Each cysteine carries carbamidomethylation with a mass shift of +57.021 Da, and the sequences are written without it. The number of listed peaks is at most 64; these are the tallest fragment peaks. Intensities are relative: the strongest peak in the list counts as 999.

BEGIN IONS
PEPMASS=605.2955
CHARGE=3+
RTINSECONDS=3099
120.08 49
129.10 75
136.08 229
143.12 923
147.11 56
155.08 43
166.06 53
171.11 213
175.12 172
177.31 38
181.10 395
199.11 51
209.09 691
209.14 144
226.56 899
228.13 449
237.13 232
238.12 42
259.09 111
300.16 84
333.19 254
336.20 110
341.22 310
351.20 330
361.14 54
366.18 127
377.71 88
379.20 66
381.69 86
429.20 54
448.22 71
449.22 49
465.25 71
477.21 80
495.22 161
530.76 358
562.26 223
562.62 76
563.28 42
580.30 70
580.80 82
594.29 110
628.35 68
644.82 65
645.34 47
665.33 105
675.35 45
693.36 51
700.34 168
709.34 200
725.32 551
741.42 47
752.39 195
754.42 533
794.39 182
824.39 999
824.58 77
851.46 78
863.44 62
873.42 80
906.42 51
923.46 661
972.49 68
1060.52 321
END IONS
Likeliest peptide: EPGLEEVHVVYNDASR [99%]
Modifications: none; Molecular formula: C78H120N22O28; Monoisotopic mass: 1812.8642 Da; Mass error: +0.2 ppm; Share of listed intensity explained: 62%; Cleavages seen: 12 of 15; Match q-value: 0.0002; Measured neutral mass: 1812.865 Da; Order not fixed by the main ion series: E1-P2, G3-L4, A14-S15
Fragment annotation: {"136.08": "imm Y", "143.12": "int GL-28", "155.08": "int PG", "171.11": "int GL", "175.12": "y1", "199.11": "a2", "209.09": "b2-18", "209.14": "int VH-28", "237.13": "int VH", "259.09": "int EE", "300.16": "int GLE", "333.19": "y3", "336.20": "int VHV", "366.18": "int EVH", "379.20": "b4-18", "429.20": "int GLEE", "448.22": "y4", "465.25": "int EVHV", "495.22": "int EEVH", "530.76": "y9^2", "562.26": "y5", "580.30": "y10^2", "580.80": "y10^2 iso1", "644.82": "y11^2", "700.34": "y12-18^2", "709.34": "y12^2", "725.32": "y6", "794.39": "y14^2", "824.39": "y7", "923.46": "y8", "972.49": "b9-18", "1060.52": "y9"}

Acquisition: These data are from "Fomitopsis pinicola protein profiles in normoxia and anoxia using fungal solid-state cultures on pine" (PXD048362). The sample was sourced from Fomitopsis pinicola. Proteolysis: trypsin. Acquisition was done on Orbitrap Exploris 480.